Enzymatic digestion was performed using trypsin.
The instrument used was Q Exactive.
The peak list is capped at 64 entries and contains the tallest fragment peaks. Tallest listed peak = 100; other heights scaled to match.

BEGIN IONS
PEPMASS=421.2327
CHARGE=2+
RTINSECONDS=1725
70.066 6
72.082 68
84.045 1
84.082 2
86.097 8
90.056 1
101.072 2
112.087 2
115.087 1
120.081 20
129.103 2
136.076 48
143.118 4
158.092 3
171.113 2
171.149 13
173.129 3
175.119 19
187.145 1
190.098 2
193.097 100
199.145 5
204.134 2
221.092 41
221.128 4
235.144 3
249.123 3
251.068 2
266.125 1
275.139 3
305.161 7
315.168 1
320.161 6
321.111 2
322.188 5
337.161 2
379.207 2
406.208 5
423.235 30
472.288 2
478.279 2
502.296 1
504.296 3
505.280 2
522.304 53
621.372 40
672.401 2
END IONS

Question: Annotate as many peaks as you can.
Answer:
m/z 175.119: y1 +R
m/z 322.188: y2 +F
m/z 423.235: y3 +T
m/z 522.304: y4 +V
m/z 621.372: y5 +V
m/z 221.092: b2 +GY
m/z 320.161: b3 +V
m/z 158.092: y1-NH3
m/z 305.161: y2-NH3
m/z 406.208: y3-NH3
m/z 504.296: y4-H2O
m/z 505.280: y4-NH3
m/z 193.097: a2
m/z 171.149: int. VV-CO
m/z 199.145: int. VV
m/z 221.128: int. TF-CO
m/z 249.123: int. TF
m/z 72.082: V immonium
m/z 112.087: R-NH3 immonium
m/z 120.081: F immonium
m/z 136.076: Y immonium

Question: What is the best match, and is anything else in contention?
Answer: GYVVTFR
Probability: 0.99
Close rivals: none close

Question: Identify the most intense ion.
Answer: The ion a2 accounts for m/z 193.097: the first 2 residues (GY), charge 1+, minus CO.

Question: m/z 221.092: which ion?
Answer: m/z 221.092 is identified as b2, representing the first 2 residues (GY), charge 1+.

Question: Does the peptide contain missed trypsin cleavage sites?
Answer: There are none.

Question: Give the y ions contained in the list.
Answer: y1, y2, y3, y4 and y5.